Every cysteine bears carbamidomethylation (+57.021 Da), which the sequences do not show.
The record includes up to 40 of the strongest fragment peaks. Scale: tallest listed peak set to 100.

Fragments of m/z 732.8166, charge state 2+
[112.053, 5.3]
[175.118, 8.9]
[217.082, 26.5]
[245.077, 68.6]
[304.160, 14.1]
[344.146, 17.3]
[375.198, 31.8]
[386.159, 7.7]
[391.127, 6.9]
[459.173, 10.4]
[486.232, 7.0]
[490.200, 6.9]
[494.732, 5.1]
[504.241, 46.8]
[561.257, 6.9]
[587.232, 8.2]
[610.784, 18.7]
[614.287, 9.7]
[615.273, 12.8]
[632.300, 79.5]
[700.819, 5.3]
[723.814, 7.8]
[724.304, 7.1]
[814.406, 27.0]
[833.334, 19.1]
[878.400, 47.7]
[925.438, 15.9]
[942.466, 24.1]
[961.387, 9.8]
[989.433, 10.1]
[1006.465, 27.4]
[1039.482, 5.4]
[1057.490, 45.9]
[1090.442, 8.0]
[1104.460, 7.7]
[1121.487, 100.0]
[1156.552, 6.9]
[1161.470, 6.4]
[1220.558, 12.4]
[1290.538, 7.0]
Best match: DEVDQM[Oxidation]VQEAER
How sure: 99%
Elemental formula: C57H93N17O26S
Mass error: -0.8 ppm
Matched intensity: 95%
Cleavages seen: 9 of 11
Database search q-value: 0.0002
Order taken from the database: D1-E2, M6-V7
Assignments: 175.118: y1, 304.160: y2, 375.198: y3, 504.241: y4, 632.300: y5, 878.400: y7, 1006.465: y8, 1121.487: y9, 561.257: y9^2+, 1220.558: y10, 610.784: y10^2+, 245.077: b2, 344.146: b3, 459.173: b4, 587.232: b5, 833.334: b7, 961.387: b8, 1090.442: b9, 1161.470: b10, 486.232: y4-18, 614.287: y5-18, 615.273: y5-17, 814.406: y7-64, 942.466: y8-64, 989.433: y8-17, 494.732: y8-18^2+, 1057.490: y9-64, 1104.460: y9-17, 1156.552: y10-64, 217.082: a2, 700.819: parent-64^2+, 723.814: parent-18^2+, 724.304: parent-17^2+, 391.127: int DQM[Oxidation], 490.200: int VDQM[Oxidation]

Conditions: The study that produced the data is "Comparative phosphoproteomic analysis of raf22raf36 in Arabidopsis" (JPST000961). The sample analysed here came from Arabidopsis thaliana. The protease used was trypsin. Spectra were acquired on TripleTOF 5600.